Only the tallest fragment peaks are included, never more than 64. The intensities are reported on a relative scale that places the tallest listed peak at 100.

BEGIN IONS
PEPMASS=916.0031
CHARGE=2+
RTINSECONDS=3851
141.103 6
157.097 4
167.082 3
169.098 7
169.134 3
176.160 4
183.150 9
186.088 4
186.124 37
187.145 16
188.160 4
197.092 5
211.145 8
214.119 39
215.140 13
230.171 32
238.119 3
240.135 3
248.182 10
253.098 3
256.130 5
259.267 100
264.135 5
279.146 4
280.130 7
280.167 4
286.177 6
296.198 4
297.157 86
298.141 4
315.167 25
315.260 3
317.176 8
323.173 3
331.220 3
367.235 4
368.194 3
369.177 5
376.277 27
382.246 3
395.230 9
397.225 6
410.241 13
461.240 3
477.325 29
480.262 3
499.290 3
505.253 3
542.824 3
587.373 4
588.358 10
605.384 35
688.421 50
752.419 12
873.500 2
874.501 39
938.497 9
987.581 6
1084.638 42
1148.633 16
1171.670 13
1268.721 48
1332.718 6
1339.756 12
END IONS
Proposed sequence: NVTIAPSPLWM[+15.9949]QTK[+229.1629]
Match confidence: very strong
Mods: oxidation on M11 and a TMT 6/10/11-plex tag on K14; Monoisotopic mass: 1829.9912 Da; Error: +0.2 ppm; Matched intensity: 77%; Bonds covered: 9 of 13; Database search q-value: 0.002; Source protein: Phenylalanine--tRNA ligase beta subunit (pheT, P17922); Residues: 232-245
Peak identities:
mz,ion
376.277,y1 +K[+229.1629]
477.325,y2 +T
605.384,y3 +Q
752.419,y4 +M[+15.9949]
938.497,y5 +W
1148.633,y7 +PL
1332.718,y9 +PS
214.119,b2 +NV
315.167,b3 +T
499.290,b5 +IA
587.373,y3-H2O
588.358,y3-NH3
688.421,y4-CH4SO
874.501,y5-CH4SO
987.581,y6-CH4SO
1084.638,y7-CH4SO
1171.670,y8-CH4SO
1268.721,y9-CH4SO
1339.756,y10-CH4SO
197.092,b2-NH3
297.157,b3-H2O
298.141,b3-NH3
410.241,b4-H2O
186.124,a2
141.103,AP-CO internal
169.098,AP internal
183.150,PL-CO internal
187.145,TI-CO internal
211.145,PL internal
215.140,TI internal
238.119,APS-H2O internal
256.130,APS internal
286.177,TIA internal
395.230,PSPL internal
397.225,PLW internal
230.171,tag ion

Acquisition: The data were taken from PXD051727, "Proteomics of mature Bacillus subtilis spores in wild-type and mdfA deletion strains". Sample: Bacillus subtilis PY79. Sample details: strain: PY79; material: mature spores; extract: high pH reversed-phase peptide fraction; fraction: 5. The protease used was trypsin. The measurements were made on Orbitrap Fusion.